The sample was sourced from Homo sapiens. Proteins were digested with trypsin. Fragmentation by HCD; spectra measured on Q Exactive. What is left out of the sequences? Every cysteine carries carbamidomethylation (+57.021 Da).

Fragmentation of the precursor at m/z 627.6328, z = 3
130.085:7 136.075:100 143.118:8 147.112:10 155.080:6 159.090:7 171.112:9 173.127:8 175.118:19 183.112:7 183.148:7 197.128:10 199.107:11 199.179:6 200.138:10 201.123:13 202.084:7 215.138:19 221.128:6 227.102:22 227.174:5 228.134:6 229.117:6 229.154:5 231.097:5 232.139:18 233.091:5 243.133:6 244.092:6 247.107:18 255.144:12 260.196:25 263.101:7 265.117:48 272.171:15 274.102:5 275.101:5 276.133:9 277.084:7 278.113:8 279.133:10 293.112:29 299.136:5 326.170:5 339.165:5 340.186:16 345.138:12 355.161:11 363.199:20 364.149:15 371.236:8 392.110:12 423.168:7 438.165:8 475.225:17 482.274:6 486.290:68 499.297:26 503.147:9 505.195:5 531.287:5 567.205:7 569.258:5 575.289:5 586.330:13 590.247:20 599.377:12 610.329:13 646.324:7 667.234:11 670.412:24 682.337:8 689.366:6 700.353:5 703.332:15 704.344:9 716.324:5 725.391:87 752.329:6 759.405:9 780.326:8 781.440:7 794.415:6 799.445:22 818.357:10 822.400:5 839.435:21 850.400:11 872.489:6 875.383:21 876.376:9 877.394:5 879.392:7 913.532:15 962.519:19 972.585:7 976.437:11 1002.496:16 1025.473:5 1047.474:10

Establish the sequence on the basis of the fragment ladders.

Precursor m/z 627.6328 at 3+ works out to 1879.877 Da neutral mass.

Here is the y series, read from the C-terminus and starting from water plus a proton (19.018):
y1 175.118: +156.100 = R
y2 272.171: +97.053 = P
y3 371.236: +99.065 = V
y4 499.297: +128.061 = Q
y6 725.391: +226.094 = possibly E + P (order not shown)
y7 839.435: +114.044 = N
y8 1002.496: +163.061 = Y
From the end of the y ladder to the whole peptide (MH+): 878.39 = a gap, left open

We read the b series from the N-terminus, starting from a proton (1.007):
b2 276.133: +275.126 = possibly F + Q, or K + M(+15.99) (order not shown)
b3 423.168: +147.035 = M(+15.99)
b5 667.234: +244.066 = possibly D + E (order not shown)
b6 780.326: +113.092 = L/I
b7 879.392: +99.066 = V

Together the steps give <gap 275.126>M[Oxidation]<gap 244.066>LVYN<gap 226.094>QVPR, with each open stretch written as its mass. L is written for L/I.

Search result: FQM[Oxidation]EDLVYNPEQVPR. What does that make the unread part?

FQ weighs 275.127, for the gap of 275.126.
ED weighs 244.070, for the gap of 244.066.
PE weighs 226.095, for the gap of 226.094.
Peptide mass: 1879.877 Da (calculated).

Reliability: 0.99
Assignments: 175.118 y1 | 272.171 y2 | 371.236 y3 | 499.297 y4 | 725.391 y6 | 363.199 y6++ | 839.435 y7 | 1002.496 y8 | 276.133 b2 | 423.168 b3 | 667.234 b5 | 780.326 b6 | 879.392 b7 | 255.144 y2-NH3 | 482.274 y4-NH3 | 610.329 y5-H2O | 822.400 y7-NH3 | 716.324 b6-CH4SO | 752.329 a6 | 355.161 internal PEQ | 392.110 internal M[Oxidation]ED | 505.195 internal M[Oxidation]EDL | 136.075 imm Y
Probable second peptide in the scan: EITENLMATGDLDQDGR [z=3] - 232.139 y2 | 243.133 b2 | 475.225 y4 | 590.247 y5 | 700.353 b6 | 703.332 y6 | 818.357 y7 | 875.383 y8